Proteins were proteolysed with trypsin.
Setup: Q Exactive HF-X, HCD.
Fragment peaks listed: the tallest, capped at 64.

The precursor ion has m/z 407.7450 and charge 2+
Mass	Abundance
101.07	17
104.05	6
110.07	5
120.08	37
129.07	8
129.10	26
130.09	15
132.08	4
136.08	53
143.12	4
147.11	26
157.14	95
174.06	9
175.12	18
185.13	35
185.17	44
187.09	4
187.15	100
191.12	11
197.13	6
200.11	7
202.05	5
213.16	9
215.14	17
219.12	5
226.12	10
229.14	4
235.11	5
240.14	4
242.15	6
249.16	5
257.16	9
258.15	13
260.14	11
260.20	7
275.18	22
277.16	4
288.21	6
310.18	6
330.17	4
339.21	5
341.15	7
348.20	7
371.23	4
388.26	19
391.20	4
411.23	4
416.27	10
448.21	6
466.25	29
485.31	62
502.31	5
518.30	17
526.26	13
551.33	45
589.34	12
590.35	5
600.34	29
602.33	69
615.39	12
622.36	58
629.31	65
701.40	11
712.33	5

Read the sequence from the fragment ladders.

Neutral mass 813.475 Da (precursor m/z 407.7450, 2+).

From a start of water plus a proton (19.018), the y ions read from the C-terminal end:
y1 147.11: +128.09 = K
y2 260.20: +113.09 = L/I
y3 388.26: +128.06 = Q
y4 485.31: +97.05 = P
y5 600.34: +115.03 = D
From the final y ion to the full peptide (MH+): 214.14 = possibly L/I + T

From a start of one proton (1.007), the b ions read from the N-terminal end:
b2 215.14: +214.13 = possibly L/I + T
b3 330.17: +115.03 = D

Partial sequence: <214.13>DPQLK. L stands for leucine or isoleucine, which have the same mass.

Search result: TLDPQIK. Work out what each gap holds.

214.13 Da is TL, whose residues add up to 214.132.
Calculated mass 813.460 Da; observed 813.475 Da.

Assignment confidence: very strong, 99%
Identified fragments: imm Q at 101.07 | y1-H2O at 129.10 | y1-NH3 at 130.09 | y1 at 147.11 | a2 at 187.15 | b2-H2O at 197.13 | b2 at 215.14 | y2 at 260.20 | b3 at 330.17 | internal PQI at 339.21 | internal DPQ at 341.15 | y3-NH3 at 371.23 | y3 at 388.26 | y4 at 485.31 | y5 at 600.34